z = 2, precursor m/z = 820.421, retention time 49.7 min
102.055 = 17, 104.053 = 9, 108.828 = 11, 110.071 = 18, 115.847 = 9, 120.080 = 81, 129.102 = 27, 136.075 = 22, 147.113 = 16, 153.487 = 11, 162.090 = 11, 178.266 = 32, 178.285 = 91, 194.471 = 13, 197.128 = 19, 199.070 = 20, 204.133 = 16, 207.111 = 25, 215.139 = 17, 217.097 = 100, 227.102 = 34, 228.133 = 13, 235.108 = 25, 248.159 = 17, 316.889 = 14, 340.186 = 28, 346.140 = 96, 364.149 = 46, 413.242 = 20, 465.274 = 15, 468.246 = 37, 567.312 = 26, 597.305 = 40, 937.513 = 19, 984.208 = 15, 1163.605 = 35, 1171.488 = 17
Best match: FSEIPELQVWYTK (confidence 0.99)
Modified residues: none | Molecular formula: C79H114N16O22 | Explained intensity: 67% | Bonds covered: 7 of 12 | Protein match: Galactocerebrosidase (GALC, P54803) | Observed mass: 1638.827 Da | Order not shown by the fragments: F1-S2, P5-E6, L7-V9, W10-Y11
Peak identities: {"217.097": "b2-H2O+", "346.140": "b3-H2O+", "120.080": "F immonium", "364.149": "b3+", "597.305": "y4+", "468.246": "int PELQ", "1163.605": "y9+", "227.102": "int PE", "340.186": "int EIP", "129.102": "y1-H2O+", "567.312": "int PELQV", "235.108": "b2+", "207.111": "a2+", "136.075": "Y immonium", "937.513": "y7+", "248.159": "y2+", "102.055": "E immonium", "147.113": "y1+", "228.133": "int QV"}

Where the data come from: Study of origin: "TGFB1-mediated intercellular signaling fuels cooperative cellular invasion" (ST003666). Sample origin: Homo sapiens. Experimental condition: material: conditioned medium; strain: follower subpopulation. Proteolysis was carried out with trypsin. For these measurements the instrument was Thermo Orbitrap Fusion Lumos Tribrid and fragmentation was done by HCD.